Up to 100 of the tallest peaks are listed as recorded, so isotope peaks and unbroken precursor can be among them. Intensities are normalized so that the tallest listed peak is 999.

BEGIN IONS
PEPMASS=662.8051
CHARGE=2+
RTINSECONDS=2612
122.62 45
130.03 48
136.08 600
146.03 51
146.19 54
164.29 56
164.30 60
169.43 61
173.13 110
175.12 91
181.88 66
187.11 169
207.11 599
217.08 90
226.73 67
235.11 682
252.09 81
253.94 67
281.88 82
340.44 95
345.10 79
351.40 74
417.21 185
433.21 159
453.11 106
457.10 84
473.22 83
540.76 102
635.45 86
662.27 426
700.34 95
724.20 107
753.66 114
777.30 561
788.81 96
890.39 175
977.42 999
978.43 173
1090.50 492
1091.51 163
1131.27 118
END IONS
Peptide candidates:
#1 YALSIDNDEER [secure, 99%]
Elemental formula: C55H85N15O23 | Monoisotopic mass: 1323.5943 Da | From protein: CYTH domain-containing protein (THSYN_15970, A0A2K8U9T7) | Protein's organism: Candidatus Thiodictyon
Labelled peaks:
175.12 → y1 +R
433.21 → y3 +EE
777.30 → y6 +DND
890.39 → y7 +I
977.42 → y8 +S
1090.50 → y9 +L
235.11 → b2 +YA
417.21 → b4-H2O
207.11 → a2
345.10 → internal-DND
136.08 → Imm-Y
978.43 → y8 13C
1091.51 → y9 13C

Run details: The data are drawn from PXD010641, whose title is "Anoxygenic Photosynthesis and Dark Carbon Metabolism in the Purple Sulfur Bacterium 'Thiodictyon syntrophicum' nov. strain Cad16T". The sample comes from Candidatus Thiodictyon syntrophicum str. Cad16. Sample details: strain: Cad16T; genome: GCA_002813775.1; material: cells from in situ dialysis bag culture; medium: autotrophic Pfennig's medium II; setting: Lake Cadagno chemocline, in situ. Enzyme used for proteolysis: trypsin. Run on Q Exactive, fragmented with HCD.